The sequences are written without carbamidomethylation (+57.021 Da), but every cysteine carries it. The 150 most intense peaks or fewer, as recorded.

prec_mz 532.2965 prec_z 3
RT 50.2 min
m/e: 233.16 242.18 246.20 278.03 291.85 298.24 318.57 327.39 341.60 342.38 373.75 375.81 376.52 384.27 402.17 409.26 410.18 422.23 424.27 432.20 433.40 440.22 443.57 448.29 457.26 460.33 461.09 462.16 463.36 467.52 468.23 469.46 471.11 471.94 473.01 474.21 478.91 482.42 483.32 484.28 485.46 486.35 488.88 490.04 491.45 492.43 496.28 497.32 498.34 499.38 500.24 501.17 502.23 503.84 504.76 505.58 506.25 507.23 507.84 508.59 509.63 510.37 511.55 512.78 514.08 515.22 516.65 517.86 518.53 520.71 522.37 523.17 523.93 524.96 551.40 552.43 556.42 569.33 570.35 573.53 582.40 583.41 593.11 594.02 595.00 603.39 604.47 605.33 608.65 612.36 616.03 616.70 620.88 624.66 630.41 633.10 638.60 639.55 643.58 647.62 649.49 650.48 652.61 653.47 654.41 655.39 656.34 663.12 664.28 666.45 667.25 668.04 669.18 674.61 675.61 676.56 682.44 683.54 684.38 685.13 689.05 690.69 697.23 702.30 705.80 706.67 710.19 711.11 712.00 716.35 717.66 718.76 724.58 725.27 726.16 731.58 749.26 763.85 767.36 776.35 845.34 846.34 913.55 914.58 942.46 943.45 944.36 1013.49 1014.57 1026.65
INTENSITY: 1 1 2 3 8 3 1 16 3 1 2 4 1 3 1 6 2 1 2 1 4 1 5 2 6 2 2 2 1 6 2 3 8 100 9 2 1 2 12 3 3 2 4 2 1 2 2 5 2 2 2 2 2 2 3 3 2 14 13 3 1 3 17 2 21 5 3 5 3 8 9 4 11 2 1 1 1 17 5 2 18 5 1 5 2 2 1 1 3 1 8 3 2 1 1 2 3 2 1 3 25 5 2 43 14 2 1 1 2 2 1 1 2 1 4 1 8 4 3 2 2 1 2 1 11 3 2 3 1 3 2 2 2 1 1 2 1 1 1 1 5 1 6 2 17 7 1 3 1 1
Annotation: 291.85 is b5 2+; 327.39 is b6 2+; 375.81 is b7 2+; 384.27 is b3; 409.26 is y3; 410.18 is y3 iso1; 457.26 is b8 2+; 471.94 is y7 2+; 483.32 is b4; 484.28 is b4 iso1; 507.23 is y8 2+; 514.08 is b9 2+; 569.33 is y4; 570.35 is y4 iso1; 582.40 is b5; 583.41 is b5 iso1; 653.47 is b6; 654.41 is b6 iso1; 682.44 is y5; 683.54 is y5 iso1; 845.34 is y6; 846.34 is y6 iso1; 913.55 is b8; 914.58 is b8 iso1; 942.46 is y7; 943.45 is y7 iso1; 1013.49 is y8; 1014.57 is y8 iso1
Top candidate: RVQVVAPYLCYAR (confidence 0.99)
Modified residues: only the fixed ones; Molecular formula: C72H115N21O18S; Monoisotopic mass: 1593.8450 Da; Intensity explained: 50%; Backbone bonds with an ion: 8 of 12; Order taken from the database: R1-Q3, Y11-R13

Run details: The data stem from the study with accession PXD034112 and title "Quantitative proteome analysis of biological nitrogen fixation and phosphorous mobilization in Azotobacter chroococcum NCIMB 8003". Sample conditions: organism: Azotobacter chroococcum; strain: NCIMB 8003; material: cells. Digestion was done with trypsin. Spectra from Orbitrap Fusion, fragmentation method CID. Fragment m/z values are accurate only to about 0.5.